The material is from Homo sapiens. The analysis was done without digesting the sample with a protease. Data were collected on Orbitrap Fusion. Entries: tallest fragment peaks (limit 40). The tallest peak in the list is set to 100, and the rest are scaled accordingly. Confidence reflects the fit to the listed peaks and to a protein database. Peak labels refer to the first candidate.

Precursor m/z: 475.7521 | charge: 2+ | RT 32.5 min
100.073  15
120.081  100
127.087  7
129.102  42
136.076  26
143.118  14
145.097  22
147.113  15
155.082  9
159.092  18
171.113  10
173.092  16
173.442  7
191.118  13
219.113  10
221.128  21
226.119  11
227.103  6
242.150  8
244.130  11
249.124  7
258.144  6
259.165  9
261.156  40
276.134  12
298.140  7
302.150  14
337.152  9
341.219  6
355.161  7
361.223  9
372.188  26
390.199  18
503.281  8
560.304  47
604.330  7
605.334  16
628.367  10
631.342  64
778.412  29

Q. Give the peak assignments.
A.
147.11: y1 +K
261.16: y2 +N
390.20: y3 +E
503.28: y4 +I
560.30: y5 +G
631.34: y6 +A
778.41: y7 +F
173.09: b2 +AT
129.10: y1-H2O
244.13: y2-NH3
372.19: y3-H2O
155.08: b2-H2O
302.15: b3-H2O
145.10: a2
143.12: int(GI-CO)
171.11: int(GI)
191.12: int(FA-CO)
219.11: int(FA)
221.13: int(TF-CO)
242.15: int(AGI)
249.12: int(TF)
276.13: int(FAG)
120.08: immonium F

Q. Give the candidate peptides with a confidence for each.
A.
* ATFAGIENK - confident, 99%

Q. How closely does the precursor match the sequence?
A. That is an error of +2.9 ppm, since the calculated m/z is 475.7507.

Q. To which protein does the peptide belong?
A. Electrogenic aspartate/glutamate antiporter SLC25A12, mitochondrial (SLC25A12, O75746), residues 644 to 652 (other genes whose proteins hold it: 1).

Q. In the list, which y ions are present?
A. y1, y2, y3, y4, y5, y6 and y7.

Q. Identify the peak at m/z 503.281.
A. The peak at m/z 503.281 comes from y4, that is, the last 4 residues (IENK), charge 1+.